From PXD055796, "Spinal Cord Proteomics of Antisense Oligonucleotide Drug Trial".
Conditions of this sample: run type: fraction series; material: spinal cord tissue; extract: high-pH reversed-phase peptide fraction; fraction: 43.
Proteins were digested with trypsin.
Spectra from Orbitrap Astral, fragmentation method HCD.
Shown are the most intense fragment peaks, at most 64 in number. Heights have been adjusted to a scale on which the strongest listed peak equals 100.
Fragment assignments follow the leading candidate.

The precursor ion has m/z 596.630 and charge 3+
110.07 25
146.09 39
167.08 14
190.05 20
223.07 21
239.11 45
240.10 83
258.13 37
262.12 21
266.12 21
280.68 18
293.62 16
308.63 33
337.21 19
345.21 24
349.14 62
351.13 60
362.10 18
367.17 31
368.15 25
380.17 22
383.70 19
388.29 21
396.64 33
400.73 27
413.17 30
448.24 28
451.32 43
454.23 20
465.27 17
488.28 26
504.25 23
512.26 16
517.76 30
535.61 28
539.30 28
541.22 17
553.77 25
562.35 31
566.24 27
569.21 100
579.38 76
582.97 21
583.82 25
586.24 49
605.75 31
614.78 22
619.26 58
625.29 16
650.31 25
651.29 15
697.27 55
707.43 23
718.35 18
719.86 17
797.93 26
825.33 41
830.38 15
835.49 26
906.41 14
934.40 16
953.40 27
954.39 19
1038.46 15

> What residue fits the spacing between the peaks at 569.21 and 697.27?
The gap comes to 128.06. The residue that fits is glutamine (Q), residue mass 128.06.

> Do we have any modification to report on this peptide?
Yes, record acetylation on the N-terminus, oxidation on M1 and a TMTpro tag on K11.

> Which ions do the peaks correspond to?
451.32 [y1]; 579.38 [y2]; 707.43 [y3]; 835.49 [y4]; 190.05 [b1]; 569.21 [b4]; 697.27 [b5]; 349.14 [b5^2]; 825.33 [b6]; 413.17 [b6^2]; 953.40 [b7]; 541.22 [b8^2]; 562.35 [y2-NH3]; 240.10 [b2-CH4SO]; 380.17 [int. NHQ]; 110.07 [imm(H)]

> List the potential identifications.
[+42.0106]-M[+15.9949]NHQQQQQQQK[+304.2071]
Match confidence: 99%